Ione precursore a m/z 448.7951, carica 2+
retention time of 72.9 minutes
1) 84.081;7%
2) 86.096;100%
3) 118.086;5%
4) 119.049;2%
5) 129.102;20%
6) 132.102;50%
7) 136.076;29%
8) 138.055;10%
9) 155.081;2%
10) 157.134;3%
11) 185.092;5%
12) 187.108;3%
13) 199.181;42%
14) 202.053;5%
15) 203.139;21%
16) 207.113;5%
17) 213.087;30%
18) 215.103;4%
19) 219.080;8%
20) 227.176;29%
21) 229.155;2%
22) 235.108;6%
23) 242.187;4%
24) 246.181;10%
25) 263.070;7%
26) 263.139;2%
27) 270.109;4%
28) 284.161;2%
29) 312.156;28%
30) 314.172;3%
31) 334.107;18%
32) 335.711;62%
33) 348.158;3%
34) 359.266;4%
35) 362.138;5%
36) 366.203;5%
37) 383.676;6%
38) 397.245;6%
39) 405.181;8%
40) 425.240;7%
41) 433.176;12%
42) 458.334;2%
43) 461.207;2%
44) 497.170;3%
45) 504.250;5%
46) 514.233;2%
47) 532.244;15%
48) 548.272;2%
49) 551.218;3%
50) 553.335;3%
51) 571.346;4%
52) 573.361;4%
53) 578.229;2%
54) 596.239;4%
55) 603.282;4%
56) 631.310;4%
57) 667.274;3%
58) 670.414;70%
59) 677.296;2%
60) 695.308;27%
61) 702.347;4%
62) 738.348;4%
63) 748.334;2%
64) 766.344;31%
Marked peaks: y1 +V at 118.086 | y2 +K at 246.181 | y3 +I at 359.266 | y4 +V at 458.334 | y5 +D at 573.361 | y6 +P at 670.414 | y6(2+) at 335.711 | b2 +LL at 227.176 | y2-NH3 at 229.155 | a2 at 199.181 | internal PD-CO at 185.092 | internal DV-CO at 187.108 | internal PD at 213.087 | internal DV at 215.103 | internal IK at 242.187 | internal PDV at 312.156 | internal LPDV at 425.240 | internal PDVIK at 553.335 | K-NH3 immonium at 84.081 | L/I immonium at 86.096
Candidate sequences:
1) LLPDVIKV | confident
Mods: none
Elemental formula: C43H77N9O11
Backbone bonds with an ion: 6 of 7
Source protein: TBC1 domain family member 9 (TBC1D9, Q6ZT07)
Protein positions: 216-223
Species: Homo sapiens

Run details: Material from Homo sapiens was analysed. Take into account that no protease digestion was applied to these peptides. Instrument and fragmentation method: Orbitrap Fusion, HCD.